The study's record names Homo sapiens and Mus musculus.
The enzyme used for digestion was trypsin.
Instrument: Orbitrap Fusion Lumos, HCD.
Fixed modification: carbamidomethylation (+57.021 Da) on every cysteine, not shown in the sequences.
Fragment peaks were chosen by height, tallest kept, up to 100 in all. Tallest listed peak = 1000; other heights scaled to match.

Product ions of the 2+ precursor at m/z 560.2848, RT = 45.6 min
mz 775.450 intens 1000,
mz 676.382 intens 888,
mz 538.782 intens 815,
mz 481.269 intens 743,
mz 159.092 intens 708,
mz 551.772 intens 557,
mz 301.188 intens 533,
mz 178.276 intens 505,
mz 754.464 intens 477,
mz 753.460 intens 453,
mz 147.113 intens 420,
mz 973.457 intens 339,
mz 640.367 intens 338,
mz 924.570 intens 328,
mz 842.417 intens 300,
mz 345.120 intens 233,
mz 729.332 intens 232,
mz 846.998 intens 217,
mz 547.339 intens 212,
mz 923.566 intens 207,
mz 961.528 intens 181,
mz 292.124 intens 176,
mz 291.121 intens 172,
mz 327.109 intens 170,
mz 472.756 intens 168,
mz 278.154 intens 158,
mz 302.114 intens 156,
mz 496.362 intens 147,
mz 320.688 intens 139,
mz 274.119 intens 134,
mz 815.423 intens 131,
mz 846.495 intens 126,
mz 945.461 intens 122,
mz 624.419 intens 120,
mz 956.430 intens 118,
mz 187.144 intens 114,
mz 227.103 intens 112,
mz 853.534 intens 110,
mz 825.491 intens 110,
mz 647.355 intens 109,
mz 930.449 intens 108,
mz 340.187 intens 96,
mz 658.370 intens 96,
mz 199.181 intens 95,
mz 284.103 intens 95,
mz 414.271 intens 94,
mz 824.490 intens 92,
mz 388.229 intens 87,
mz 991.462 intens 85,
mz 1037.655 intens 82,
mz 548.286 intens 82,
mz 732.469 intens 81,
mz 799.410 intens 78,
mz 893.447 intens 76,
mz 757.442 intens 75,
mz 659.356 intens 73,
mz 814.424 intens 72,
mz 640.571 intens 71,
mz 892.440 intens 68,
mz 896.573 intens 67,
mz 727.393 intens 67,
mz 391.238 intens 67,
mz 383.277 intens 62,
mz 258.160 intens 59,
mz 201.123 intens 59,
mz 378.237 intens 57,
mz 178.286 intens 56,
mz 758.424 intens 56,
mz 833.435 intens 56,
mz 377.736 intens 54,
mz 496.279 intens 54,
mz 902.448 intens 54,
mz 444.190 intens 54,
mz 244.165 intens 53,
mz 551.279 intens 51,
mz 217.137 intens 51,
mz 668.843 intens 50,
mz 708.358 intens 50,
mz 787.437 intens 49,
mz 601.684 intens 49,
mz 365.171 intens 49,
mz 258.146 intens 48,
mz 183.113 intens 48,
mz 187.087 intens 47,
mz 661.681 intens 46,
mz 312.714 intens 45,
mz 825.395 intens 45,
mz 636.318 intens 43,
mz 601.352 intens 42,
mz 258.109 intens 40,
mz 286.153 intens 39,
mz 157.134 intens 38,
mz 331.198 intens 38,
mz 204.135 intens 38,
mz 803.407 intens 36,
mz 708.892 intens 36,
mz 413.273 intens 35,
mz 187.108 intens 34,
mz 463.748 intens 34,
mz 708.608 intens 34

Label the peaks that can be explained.
147.113 -> y1 +K | 278.154 -> y2 +M | 391.238 -> y3 +L | 547.339 -> y4 +R | 676.382 -> y5 +E | 775.450 -> y6 +V | 388.229 -> y6^2 | 961.528 -> y7 +W | 481.269 -> y7^2 | 345.120 -> b2 +(carb)-DW | 444.190 -> b3 +V | 729.332 -> b5 +ER | 365.171 -> b5^2 | 842.417 -> b6 +L | 973.457 -> b7 +M | 658.370 -> y5-H2O | 659.356 -> y5-NH3 | 757.442 -> y6-H2O | 758.424 -> y6-NH3 | 472.756 -> y7-NH3^2 | 327.109 -> b2-H2O | 825.395 -> b6-NH3 | 956.430 -> b7-NH3 | 814.424 -> a6 | 945.461 -> a7 | 551.279 -> parent-H2O^2 | 551.772 -> parent-NH3^2 | 258.160 -> internal WV-CO | 286.153 -> internal WV | 159.092 -> Imm-W

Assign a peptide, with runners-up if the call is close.
(carb)-DWVERLMK - 85%; something unlisted - 15%